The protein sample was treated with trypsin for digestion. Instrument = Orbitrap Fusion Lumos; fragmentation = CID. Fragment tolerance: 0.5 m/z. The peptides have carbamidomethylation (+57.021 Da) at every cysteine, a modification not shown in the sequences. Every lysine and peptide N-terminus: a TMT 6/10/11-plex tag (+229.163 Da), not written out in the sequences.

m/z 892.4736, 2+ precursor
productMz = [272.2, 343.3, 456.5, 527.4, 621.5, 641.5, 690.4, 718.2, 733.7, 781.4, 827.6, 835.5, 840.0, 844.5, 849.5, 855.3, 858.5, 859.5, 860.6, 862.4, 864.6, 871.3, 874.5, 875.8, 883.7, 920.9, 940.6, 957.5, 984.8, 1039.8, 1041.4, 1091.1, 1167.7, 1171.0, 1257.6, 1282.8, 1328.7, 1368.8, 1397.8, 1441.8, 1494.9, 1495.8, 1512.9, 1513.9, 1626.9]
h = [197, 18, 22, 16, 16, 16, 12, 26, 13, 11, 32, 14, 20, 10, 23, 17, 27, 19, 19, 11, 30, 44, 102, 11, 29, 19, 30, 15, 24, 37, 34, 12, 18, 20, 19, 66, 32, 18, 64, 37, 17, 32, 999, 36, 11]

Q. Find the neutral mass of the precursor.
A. 1782.933 Da [(m/z − 1.00728) × 2].

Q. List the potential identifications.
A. ILANGEIVQDDDPR
Conf.: near certain

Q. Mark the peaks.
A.
272.2	y(2)
343.3	b(1)
456.5	b(2)
527.4	b(3)
641.5	b(4)
827.6	b(6)
883.7	precursor-H2O 2+
940.6	b(7)
1039.8	b(8)
1167.7	b(9)
1282.8	b(10)
1328.7	y(12)
1397.8	b(11)
1441.8	y(13)
1494.9	b(12)-H2O
1495.8	b(12)-NH3
1512.9	b(12)
1513.9	b(12) isotope

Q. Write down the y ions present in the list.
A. y2, y12 and y13.

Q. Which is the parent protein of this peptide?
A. Protein FAM241B (FAM241B, Q96D05), residues 4 to 17.